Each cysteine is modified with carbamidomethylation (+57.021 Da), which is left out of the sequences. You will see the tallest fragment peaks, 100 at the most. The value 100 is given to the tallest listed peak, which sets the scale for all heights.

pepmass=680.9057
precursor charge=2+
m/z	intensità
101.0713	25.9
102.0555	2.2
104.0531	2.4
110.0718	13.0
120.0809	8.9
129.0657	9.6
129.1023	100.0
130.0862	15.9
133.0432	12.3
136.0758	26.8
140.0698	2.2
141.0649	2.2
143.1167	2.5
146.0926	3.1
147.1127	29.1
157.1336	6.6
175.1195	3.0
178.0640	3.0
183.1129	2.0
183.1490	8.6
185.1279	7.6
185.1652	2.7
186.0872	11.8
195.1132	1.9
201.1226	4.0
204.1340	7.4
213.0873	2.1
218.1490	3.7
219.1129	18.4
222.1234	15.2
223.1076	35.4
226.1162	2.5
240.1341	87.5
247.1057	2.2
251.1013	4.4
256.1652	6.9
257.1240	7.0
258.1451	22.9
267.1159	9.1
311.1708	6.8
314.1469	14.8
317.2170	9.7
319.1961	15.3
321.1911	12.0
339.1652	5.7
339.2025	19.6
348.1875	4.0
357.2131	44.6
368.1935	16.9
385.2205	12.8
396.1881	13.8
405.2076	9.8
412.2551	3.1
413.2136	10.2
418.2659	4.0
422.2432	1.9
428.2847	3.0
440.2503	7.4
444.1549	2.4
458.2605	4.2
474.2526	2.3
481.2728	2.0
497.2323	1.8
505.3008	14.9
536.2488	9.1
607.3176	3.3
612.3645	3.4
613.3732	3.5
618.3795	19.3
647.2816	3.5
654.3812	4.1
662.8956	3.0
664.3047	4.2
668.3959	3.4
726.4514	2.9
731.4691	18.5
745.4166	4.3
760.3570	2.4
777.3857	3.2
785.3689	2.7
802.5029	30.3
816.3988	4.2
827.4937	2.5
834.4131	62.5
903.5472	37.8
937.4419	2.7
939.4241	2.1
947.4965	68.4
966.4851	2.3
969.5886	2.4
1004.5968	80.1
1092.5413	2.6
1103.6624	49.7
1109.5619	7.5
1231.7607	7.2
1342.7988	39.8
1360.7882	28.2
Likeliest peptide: EKVTTAILSVTAK
Probability correct: 99%
Modifications: none | Theoretical neutral mass: 1359.7973 Da | Matched intensity: 48% | Protein match: 26S proteasome non-ATPase regulatory subunit 1 (NEMVEDRAFT_v1g193603, A7SUA4) | Protein positions: 836-848 | Organism: Nematostella vectensis
Fragment assignments:
mz,ion
147.1127,y(1) +K
218.1490,y(2) +A
319.1961,y(3) +T
418.2659,y(4) +V
505.3008,y(5) +S
618.3795,y(6) +L
731.4691,y(7) +I
802.5029,y(8) +A
903.5472,y(9) +T
1004.5968,y(10) +T
1103.6624,y(11) +V
1231.7607,y(12) +K
258.1451,b(2) +EK
357.2131,b(3) +V
458.2605,b(4) +T
129.1023,y(1)-H2O
130.0862,y(1)-NH3
201.1226,y(2)-NH3
240.1341,b(2)-H2O
339.2025,b(3)-H2O
440.2503,b(4)-H2O
102.0555,a(1)

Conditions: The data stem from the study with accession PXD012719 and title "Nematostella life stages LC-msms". Species: Nematostella vectensis. Digestion of the proteins employed trypsin. The instrument used was Q Exactive. Fragments with a clear isotope pattern were recalculated as singly charged ions.